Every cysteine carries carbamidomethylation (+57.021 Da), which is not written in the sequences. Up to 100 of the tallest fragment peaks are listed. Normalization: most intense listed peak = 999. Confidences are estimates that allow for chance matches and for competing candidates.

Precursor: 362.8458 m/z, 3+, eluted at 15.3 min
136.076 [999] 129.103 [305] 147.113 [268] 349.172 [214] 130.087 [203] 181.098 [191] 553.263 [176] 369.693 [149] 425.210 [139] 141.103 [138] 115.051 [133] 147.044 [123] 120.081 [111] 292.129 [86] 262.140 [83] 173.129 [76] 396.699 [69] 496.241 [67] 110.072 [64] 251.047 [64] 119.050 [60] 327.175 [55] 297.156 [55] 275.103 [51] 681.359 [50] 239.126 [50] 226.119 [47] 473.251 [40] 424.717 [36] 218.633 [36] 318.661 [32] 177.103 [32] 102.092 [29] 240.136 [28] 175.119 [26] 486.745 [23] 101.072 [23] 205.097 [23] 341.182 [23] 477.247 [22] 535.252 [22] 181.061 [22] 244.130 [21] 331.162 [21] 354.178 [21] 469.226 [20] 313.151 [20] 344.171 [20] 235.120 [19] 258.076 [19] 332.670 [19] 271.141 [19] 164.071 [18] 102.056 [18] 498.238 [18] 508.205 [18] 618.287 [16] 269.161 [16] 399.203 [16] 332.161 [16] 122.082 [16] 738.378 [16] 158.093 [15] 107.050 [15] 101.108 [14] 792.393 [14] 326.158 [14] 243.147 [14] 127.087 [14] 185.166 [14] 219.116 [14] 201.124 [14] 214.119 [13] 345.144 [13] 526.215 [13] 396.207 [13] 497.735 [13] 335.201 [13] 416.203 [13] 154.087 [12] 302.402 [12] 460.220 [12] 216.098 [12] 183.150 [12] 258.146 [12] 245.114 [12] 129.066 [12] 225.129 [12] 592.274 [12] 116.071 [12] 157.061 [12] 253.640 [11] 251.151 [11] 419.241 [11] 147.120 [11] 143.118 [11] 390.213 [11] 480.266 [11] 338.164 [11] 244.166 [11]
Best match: YQK(gg)GFSDK
Conf.: 0.99
Molecular formula: C48H71N13O16; Calculated mass: 1085.5142 Da; Share of listed intensity explained: 52%; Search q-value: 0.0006; Source protein: Probable rRNA-processing protein EBP2 (EBNA1BP2, Q99848); Taxon: Homo sapiens
Fragment annotation:
- imm Y, 136.076
- y_1-H2O, 129.103
- y_1, 147.113
- y_3, 349.172
- y_1-NH3, 130.087
- y_5, 553.263
- imm F, 120.081
- b_2, 292.129
- y_2, 262.140
- y_4, 496.241
- b_2-NH3, 275.103
- internal GF-CO, 177.103
- imm Q, 101.072
- internal GF, 205.097
- y_5-H2O, 535.252
- y_2-H2O, 244.130
- y_3-H2O, 331.162
- imm K, 101.108
- y_2-NH3, 245.114

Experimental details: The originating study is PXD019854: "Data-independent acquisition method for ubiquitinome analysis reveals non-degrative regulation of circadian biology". The sample comes from Homo sapiens. Experimental condition: strain: U2OS; material: cells; treatment: MG132 (proteasome inhibitor); dose: 10 µM; time: 4 h; medium: DMEM with 10% fetal bovine serum; extract: diGly (K-ε-GG) antibody enrichment; fraction: pool P1. Digested with trypsin. These are HCD spectra acquired on Q Exactive.